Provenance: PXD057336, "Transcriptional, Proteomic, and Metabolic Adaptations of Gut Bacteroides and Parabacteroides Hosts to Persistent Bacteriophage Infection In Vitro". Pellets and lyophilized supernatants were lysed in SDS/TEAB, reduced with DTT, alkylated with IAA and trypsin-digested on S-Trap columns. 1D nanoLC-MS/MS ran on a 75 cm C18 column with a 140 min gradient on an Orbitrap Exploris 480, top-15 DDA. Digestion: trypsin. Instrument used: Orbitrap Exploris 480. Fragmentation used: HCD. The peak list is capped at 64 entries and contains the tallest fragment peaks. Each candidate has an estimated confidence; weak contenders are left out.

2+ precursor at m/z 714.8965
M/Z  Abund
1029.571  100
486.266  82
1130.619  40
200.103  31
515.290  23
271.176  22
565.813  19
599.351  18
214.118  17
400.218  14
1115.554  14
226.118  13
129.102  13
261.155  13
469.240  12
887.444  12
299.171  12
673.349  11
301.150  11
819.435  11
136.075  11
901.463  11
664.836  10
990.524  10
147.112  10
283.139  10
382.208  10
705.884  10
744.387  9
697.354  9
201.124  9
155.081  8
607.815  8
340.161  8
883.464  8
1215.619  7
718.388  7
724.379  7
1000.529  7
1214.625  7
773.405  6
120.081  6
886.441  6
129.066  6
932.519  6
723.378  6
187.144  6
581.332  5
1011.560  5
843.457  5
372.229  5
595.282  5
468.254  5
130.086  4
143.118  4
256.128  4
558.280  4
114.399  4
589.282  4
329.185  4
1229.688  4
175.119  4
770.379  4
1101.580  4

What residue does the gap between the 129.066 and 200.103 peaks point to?
The step is 71.037; alanine (A) has residue mass 71.037 and matches it.

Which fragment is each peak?
mz,ion
147.112,y1 +K
581.332,y5
718.388,y6 +H
819.435,y7 +T
932.519,y8 +L
1029.571,y9 +P
515.290,y9(2+)
1130.619,y10 +T
565.813,y10(2+)
1229.688,y11 +V
129.066,b2 +AG
200.103,b3 +A
299.171,b4 +V
400.218,b5 +T
468.254,b10(2+)
129.102,y1-H2O
130.086,y1-NH3
1011.560,y9-H2O
382.208,b5-H2O
271.176,a4
705.884,prec-H2O(2+)
201.124,VT internal
120.081,imm F

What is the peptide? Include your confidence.
AGAVTPLTHSSFLK
Assignment confidence: secure, 99%
Further peaks fit a co-eluting peptide: TLNSLQALYGHGR (2+, m/z 715.38): y1 175.119, y5 589.282, y7 773.405, y8 901.463, y10 1101.580, y11 1215.619